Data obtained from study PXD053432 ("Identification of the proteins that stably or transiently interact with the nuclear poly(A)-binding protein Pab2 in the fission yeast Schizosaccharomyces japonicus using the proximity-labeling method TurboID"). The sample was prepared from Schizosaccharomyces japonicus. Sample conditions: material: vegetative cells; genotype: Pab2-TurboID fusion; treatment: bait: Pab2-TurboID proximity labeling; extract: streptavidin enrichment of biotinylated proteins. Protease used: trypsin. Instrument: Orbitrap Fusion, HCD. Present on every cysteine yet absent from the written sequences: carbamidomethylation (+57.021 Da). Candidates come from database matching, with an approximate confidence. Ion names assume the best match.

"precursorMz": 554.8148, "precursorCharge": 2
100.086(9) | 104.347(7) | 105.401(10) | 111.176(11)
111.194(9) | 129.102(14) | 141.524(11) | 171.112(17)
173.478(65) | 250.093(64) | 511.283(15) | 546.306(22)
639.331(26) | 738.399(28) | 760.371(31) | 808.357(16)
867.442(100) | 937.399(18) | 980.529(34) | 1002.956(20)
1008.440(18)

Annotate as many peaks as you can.
546.306 -> prec-NH3²⁺; 639.331 -> y5; 738.399 -> y6; 867.442 -> y7; 980.529 -> y8

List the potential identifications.
* KIEVQQHAR 99%